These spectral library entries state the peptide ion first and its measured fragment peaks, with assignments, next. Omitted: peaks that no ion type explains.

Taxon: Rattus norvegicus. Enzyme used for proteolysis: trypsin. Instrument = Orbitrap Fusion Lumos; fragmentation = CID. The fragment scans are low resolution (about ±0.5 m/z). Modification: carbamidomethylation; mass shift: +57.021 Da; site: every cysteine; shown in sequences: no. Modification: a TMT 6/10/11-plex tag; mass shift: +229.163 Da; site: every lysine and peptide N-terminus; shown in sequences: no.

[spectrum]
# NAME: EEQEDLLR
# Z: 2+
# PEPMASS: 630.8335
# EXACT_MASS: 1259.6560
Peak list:
359.2|84 b1
401.3|628 y3
488.3|111 b2
516.3|155 y4
598.4|73 b3-H2O
616.2|87 b3
621.9|558 p-H2O++
745.3|141 b4
773.4|82 y6
860.4|999 b5
861.5|32 b5 M+1
884.4|36 y7-H2O
902.5|90 y7
973.5|232 b6
1086.5|169 b7
Estimated probability: 0.99

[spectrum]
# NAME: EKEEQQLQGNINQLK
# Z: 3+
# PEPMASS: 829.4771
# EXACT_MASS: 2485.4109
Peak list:
376.2|368 y1
487.8|187 b4++
489.3|231 y2
615.9|691 b6++
617.3|212 y3
672.4|967 b7++
714.4|179 y4-NH3
716.6|149 b2
727.5|161 b8-H2O++
731.5|651 y4
736.3|999 b8++
764.9|459 b9++
821.9|743 b10++ or y12++
844.6|190 y5
878.6|628 b11++
935.7|508 b12++
958.7|177 y6
999.6|322 b13++
1015.6|517 y7
1102.6|140 b5
1143.7|228 y8
1230.7|145 b6
1343.7|144 b7
Estimated probability: 0.99

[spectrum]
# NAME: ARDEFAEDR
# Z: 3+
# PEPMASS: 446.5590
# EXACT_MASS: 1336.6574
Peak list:
158.1|29 y1-NH3
175.1|205 y1
286.7|163 b3++
290.1|302 y2
301.2|16 b1
351.2|194 b4++
419.2|50 y3
424.7|53 b5++
460.3|135 b6++
490.2|105 y4
491.1|18 y4 M+1
524.9|800 b7++
582.4|999 b8++
637.3|129 y5
638.3|20 y5 M+1
684.3|78 b4-NH3
766.3|39 y6
Estimated probability: 0.99